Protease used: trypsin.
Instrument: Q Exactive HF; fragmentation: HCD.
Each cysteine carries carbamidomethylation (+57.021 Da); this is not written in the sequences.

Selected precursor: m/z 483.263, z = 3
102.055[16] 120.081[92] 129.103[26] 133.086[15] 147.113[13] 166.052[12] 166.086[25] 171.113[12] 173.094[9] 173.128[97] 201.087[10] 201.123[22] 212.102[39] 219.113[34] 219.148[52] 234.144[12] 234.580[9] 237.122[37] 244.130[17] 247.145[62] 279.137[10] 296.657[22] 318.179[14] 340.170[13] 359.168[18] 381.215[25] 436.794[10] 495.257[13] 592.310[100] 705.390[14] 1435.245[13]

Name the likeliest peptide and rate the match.
SISGVAEVLPNFSK [0.99]

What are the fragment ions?
immonium E = 102.06, immonium F = 120.08, y(1)-H2O = 129.10, y(1) = 147.11, VA internal = 171.11, AE-CO internal = 173.09, a(2) = 173.13, AE internal = 201.09, b(2) = 201.12, PN internal = 212.10, y(2) = 234.14, SGV internal = 244.13, y(5)^2+ = 296.66, y(3) = 381.22, y(4) = 495.26, y(5) = 592.31, y(6) = 705.39

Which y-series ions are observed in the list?
y1, y2, y3, y4, y5 and y6.

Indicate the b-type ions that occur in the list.
b2.